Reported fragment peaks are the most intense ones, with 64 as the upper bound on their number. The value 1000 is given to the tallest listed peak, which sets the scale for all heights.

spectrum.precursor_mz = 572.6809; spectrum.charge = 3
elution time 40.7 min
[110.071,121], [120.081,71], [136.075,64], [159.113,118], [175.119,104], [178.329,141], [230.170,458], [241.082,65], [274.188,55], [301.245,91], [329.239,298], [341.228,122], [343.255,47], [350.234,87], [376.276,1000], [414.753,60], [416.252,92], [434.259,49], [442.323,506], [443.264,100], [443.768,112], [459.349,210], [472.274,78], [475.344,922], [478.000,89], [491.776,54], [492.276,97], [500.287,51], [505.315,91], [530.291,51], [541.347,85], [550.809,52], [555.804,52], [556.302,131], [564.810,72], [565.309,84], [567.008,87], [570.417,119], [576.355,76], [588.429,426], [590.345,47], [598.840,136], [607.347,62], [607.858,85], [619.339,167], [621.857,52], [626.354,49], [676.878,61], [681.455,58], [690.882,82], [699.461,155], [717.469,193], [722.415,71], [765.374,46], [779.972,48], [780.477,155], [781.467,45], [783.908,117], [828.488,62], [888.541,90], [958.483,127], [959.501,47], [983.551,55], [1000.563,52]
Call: VLK[TMT6plex]EEGNELVK[TMT6plex]
Match probability: 99%
Not ruled out: none in contention
Error: -1.5 ppm
Matched intensity: 50%
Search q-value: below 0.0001
Protein's organism: Homo sapiens
Residues whose order the peaks leave open: V1-K3
Ion assignments:
376.28 → y1
475.34 → y2
230.17 → intact tag
588.43 → y3
717.47 → y4
699.46 → b4
341.23 → b4-H2O 2+
570.42 → b3
443.77 → b6 2+ isotope
443.26 → b6 2+
888.54 → y6
567.01 → p-NH3 3+
350.23 → b4 2+
565.31 → b8 2+ isotope
564.81 → b8 2+
414.75 → b5 2+
681.46 → b4-H2O
491.78 → b7-NH3 2+
555.80 → b8-H2O 2+
500.29 → b7 2+
434.26 → b6-H2O 2+

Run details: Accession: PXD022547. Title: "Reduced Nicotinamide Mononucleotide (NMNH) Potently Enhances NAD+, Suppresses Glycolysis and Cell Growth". Organism(s): Homo sapiens. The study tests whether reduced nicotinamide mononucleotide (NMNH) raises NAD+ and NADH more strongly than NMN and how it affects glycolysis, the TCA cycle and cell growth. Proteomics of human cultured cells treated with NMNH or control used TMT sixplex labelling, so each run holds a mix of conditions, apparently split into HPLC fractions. Sample details: material: cultured cells. For digestion, trypsin was used. Acquisition: HCD on Orbitrap Fusion Lumos.